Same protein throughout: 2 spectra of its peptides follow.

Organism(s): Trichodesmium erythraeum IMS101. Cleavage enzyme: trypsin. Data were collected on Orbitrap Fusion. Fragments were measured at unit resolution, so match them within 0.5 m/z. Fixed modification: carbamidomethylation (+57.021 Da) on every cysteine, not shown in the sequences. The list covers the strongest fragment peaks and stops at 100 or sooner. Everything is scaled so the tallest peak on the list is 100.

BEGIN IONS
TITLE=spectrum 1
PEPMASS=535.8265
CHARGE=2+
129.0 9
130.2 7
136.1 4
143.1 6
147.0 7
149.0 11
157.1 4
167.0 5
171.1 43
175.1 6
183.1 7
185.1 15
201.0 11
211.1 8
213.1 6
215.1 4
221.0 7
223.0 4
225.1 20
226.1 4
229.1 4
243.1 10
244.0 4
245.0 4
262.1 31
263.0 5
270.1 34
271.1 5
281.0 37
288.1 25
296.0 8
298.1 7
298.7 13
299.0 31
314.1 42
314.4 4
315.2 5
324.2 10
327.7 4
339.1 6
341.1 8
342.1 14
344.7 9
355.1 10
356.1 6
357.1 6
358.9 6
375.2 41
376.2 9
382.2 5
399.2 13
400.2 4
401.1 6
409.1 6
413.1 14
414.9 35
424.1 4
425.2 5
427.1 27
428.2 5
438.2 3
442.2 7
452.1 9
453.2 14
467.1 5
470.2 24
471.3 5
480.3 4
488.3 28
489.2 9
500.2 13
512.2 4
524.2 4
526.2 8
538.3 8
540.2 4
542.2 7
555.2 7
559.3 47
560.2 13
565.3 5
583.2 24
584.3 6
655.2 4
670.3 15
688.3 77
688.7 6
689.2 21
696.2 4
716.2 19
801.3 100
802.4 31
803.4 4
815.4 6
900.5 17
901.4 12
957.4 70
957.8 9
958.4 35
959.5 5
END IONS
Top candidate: IGVIEALLDK (very strong, 99%)
Fragment matches:
m/z 129.0: y1-H2O
m/z 143.1: a2
m/z 147.0: y1
m/z 171.1: b2
m/z 245.0: y2-NH3
m/z 262.1: y2
m/z 270.1: b3
m/z 344.7: y6++
m/z 355.1: a4
m/z 357.1: y3-H2O
m/z 375.2: y3
m/z 376.2: y3 iso1
m/z 470.2: y4-H2O or y9-H2O++
m/z 488.3: y4
m/z 489.2: y4 iso1
m/z 512.2: b5
m/z 542.2: y5-NH3
m/z 555.2: a6
m/z 559.3: y5
m/z 560.2: y5 iso1
m/z 565.3: b6-H2O
m/z 583.2: b6
m/z 584.3: b6 iso1
m/z 670.3: y6-H2O
m/z 688.3: y6
m/z 801.3: y7
m/z 802.4: y7 iso1
m/z 900.5: y8
m/z 901.4: y8 iso1
m/z 957.4: y9

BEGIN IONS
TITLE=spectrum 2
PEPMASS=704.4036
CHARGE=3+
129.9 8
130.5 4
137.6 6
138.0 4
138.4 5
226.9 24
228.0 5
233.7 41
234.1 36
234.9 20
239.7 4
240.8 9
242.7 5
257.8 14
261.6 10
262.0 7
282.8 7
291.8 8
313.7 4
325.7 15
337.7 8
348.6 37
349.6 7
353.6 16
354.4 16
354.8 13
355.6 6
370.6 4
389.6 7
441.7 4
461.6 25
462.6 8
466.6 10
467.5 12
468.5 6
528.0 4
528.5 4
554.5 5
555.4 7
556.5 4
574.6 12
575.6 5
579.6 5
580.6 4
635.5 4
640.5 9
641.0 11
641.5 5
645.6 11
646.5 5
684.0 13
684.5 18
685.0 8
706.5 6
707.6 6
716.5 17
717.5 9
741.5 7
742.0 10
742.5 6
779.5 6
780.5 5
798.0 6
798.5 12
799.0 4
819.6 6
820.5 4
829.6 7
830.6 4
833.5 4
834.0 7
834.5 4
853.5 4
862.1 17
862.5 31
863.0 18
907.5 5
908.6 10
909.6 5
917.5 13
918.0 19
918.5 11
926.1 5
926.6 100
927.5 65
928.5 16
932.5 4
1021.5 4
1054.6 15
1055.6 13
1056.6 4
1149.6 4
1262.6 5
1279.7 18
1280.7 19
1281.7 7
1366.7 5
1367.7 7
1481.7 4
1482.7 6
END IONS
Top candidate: FLQGAIDSPQKPLAAIIGGSK (very strong, 99%)
Fragment matches:
m/z 234.1: y2
m/z 528.0: y11++
m/z 574.6: y6
m/z 575.6: y6 iso1
m/z 640.5: y13++
m/z 645.6: y7
m/z 646.5: y7 iso1
m/z 684.0: y14++
m/z 716.5: y8
m/z 717.5: y8 iso1
m/z 741.5: y15++
m/z 798.0: y16++
m/z 829.6: y9
m/z 830.6: y9 iso1
m/z 833.5: y17++
m/z 862.1: y18++
m/z 908.6: y10-H2O
m/z 926.1: y19++
m/z 926.6: y10
m/z 927.5: y10 iso1
m/z 1054.6: y11
m/z 1279.7: y13
m/z 1366.7: y14
m/z 1481.7: y15

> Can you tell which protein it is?
Phosphoglycerate kinase (pgk, Q10Z46).

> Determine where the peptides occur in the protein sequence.
FLQGAIDSPQKPLAAIIGGSK (181-201), IGVIEALLDK (206-215).

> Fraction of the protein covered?
Coverage: 31 of 398 residues, 8%.